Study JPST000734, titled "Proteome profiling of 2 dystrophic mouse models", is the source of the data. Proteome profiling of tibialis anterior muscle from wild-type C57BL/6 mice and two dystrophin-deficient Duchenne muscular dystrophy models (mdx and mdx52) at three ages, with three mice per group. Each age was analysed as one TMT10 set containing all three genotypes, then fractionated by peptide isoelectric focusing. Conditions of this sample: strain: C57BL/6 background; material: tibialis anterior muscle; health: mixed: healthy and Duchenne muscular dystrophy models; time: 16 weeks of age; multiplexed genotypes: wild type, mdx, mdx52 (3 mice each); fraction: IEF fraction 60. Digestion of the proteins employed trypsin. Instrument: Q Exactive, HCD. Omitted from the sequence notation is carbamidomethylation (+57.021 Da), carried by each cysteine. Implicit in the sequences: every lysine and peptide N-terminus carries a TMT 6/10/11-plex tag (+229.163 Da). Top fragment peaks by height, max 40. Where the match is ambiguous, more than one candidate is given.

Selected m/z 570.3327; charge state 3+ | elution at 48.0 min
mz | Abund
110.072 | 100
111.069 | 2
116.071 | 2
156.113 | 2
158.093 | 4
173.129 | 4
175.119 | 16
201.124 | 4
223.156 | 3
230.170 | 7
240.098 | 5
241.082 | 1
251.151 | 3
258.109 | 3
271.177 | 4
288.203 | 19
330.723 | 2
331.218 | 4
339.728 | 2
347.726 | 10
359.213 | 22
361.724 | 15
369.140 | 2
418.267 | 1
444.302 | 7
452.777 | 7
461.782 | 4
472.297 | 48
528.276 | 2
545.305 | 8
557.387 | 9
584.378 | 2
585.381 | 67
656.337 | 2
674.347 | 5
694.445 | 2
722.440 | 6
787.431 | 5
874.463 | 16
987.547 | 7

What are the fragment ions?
{"y1 +R": 175.119, "y2 +I": 288.203, "y4 +QE": 545.305, "y5 +E": 674.347, "y6 +I": 787.431, "y7 +S": 874.463, "y8 +L": 987.547, "b1 +E": 359.213, "b2 +L": 472.297, "b3 +L": 585.381, "b4 +H": 722.440, "b4 2+": 361.724, "b5 2+ +L": 418.267, "b6 2+ +S": 461.782, "y1-NH3": 158.093, "y2-NH3": 271.177, "y4-NH3": 528.276, "y5-H2O": 656.337, "b6-H2O 2+": 452.777, "a1": 331.218, "a2": 444.302, "a3": 557.387, "a4": 694.445, "int LS-CO": 173.129, "int LS": 201.124, "int LH-CO": 223.156, "int EQ-H2O": 240.098, "int LH": 251.151, "int EQ": 258.109, "immonium H": 110.072, "tag ion": 230.170}

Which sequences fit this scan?
  ELLHLSIEQEIR | very strong, 99%

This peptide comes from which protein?
Uveal autoantigen with coiled-coil domains and ankyrin repeats (Uaca, Q8CGB3), residues 1271 to 1282.

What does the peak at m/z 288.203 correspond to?
Peak at m/z 288.203, assigned y2: the last 2 residues (IR), charge 1+.